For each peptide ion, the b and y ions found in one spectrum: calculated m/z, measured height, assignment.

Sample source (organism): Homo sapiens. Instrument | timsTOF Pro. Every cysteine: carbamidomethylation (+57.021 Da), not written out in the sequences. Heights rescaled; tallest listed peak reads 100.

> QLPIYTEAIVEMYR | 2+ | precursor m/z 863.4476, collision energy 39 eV
242.150	88	b(2)
469.223	100	y(3)
598.265	92	y(4)
697.334	74	y(5)
716.398	68	b(6)
810.418	55	y(6)
881.455	70	y(7)
916.477	61	b(8)
1010.498	71	y(8)
1029.562	43	b(9)
1111.545	85	y(9)
1274.609	67	y(10)
1484.745	37	y(12)

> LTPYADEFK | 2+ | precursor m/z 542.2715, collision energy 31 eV
294.181	23	y(2)
423.224	50	y(3)
538.251	34	y(4)
609.288	37	y(5)
772.351	65	y(6)
869.404	100	y(7)
970.452	37	y(8)

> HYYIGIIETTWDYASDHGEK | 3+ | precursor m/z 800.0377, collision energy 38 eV
301.130	49	b(2)
317.653	26	b(5)++
333.177	33	y(3)
372.170	14	y(7)++
374.195	31	b(6)++
430.737	30	b(7)++
453.701	34	y(8)++
464.193	46	b(3)
470.236	46	y(4)
495.258	23	b(8)++
545.782	24	b(9)++
577.277	39	b(4)
585.263	77	y(5)
604.254	31	y(10)++
634.298	96	b(5)
654.778	49	y(11)++
672.295	92	y(6)
689.346	28	b(11)++
705.302	33	y(12)++
743.332	77	y(7)
746.859	18	b(12)++
747.382	100	b(6)
769.823	27	y(13)++
826.365	31	y(14)++
860.466	76	b(7)
882.907	24	y(15)++
906.395	74	y(8)
911.418	25	y(16)++
967.960	23	y(17)++
989.509	74	b(8)
1021.422	65	y(9)
1033.468	25	b(17)++
1049.492	24	y(18)++
1061.979	15	b(18)++
1090.557	17	b(9)
1126.500	20	b(19)++
1131.023	17	y(19)++
1191.604	16	b(10)
1207.501	47	y(10)
1308.549	12	y(11)
1409.597	34	y(12)
1492.711	6	b(12)
1538.639	20	y(13)

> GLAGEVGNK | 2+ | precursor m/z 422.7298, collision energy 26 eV
261.156	14	y(2)
318.177	16	y(3)
417.246	21	y(4)
428.214	14	b(5)
546.288	22	y(5)
603.310	55	y(6)
674.347	100	y(7)
698.347	5	b(8)

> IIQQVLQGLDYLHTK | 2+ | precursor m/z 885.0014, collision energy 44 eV
248.160	51	y(2)
355.234	51	b(3)
385.219	49	y(3)
483.293	61	b(4)
582.361	36	b(5)
695.445	21	b(6)
823.504	70	b(7)
889.478	34	y(7)
946.499	33	y(8)
1074.558	100	y(9)
1187.642	45	y(10)
1414.769	59	y(12)

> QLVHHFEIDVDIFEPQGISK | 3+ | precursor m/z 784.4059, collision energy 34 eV
404.250	53	y(4)
446.227	58	b(7)++
509.782	71	y(9)++
560.283	45	b(9)++
609.817	88	b(10)++
615.336	54	b(5)
629.362	97	y(6)
667.330	100	b(11)++
723.872	49	b(12)++
758.404	49	y(7)
861.928	48	b(14)++
891.447	40	b(7)
905.473	69	y(8)
1018.557	63	y(9)
1133.584	37	y(10)
1218.627	43	b(10)

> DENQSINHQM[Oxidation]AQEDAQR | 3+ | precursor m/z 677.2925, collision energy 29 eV
374.215	46	y(3)
489.242	49	y(4)
574.210	58	b(5)
615.270	90	y(10)++
618.284	38	y(5)
672.292	63	y(11)++
728.833	62	y(12)++
746.343	58	y(6)
771.318	64	b(13)++
772.350	100	y(13)++
817.380	55	y(7)
893.400	67	y(15)++
964.415	31	y(8)
1092.474	6	y(9)

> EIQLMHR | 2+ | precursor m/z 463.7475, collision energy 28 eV
312.178	19	y(2)
443.218	28	y(3)
484.277	14	b(4)
556.302	55	y(4)
684.361	100	y(5)
797.445	12	y(6)

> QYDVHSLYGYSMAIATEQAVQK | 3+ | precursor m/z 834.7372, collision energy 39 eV
275.171	12	y(2)
287.171	8	y(5)++
292.129	7	b(2)
365.661	11	b(6)++
374.240	9	y(3)
445.277	12	y(4)
503.735	12	b(8)++
506.225	9	b(4)
532.246	6	b(9)++
573.336	24	y(5)
613.777	12	b(10)++
643.283	12	b(5)
657.293	36	b(11)++
702.378	31	y(6)
722.814	25	b(12)++
730.315	8	b(6)
758.332	38	b(13)++
803.426	79	y(7)
814.874	13	b(14)++
843.400	31	b(7)
850.393	11	b(15)++
874.463	100	y(8)
900.917	8	b(16)++
930.464	10	y(17)++
965.438	6	b(17)++
987.547	27	y(9)
1006.463	15	b(8)
1029.467	6	b(18)++
1048.528	11	y(19)++
1058.584	25	y(10)
1063.484	2	b(9)
1064.986	9	b(19)++
1114.520	8	b(20)++
1189.625	5	y(11)
1226.548	9	b(10)
1276.657	16	y(12)
1313.580	16	b(11)
1444.620	15	b(12)
1515.657	5	b(13)
1699.778	5	b(15)

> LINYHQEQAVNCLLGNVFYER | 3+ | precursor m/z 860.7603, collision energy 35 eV
467.225	35	y(3)
549.272	78	b(9)++
598.807	93	b(10)++
614.293	47	y(4)
641.341	17	b(5)
655.828	72	b(11)++
692.838	53	y(11)++
713.362	44	y(5)
735.843	100	b(12)++
792.385	52	b(13)++
827.405	51	y(6)
877.438	45	b(15)++
884.426	40	y(7)
898.442	34	b(7)
934.460	80	b(16)++
970.470	47	y(16)++
997.510	58	y(8)
1057.528	37	b(18)++
1097.537	26	b(9)
1110.594	25	y(9)
1177.553	57	y(19)++
1310.649	28	b(11)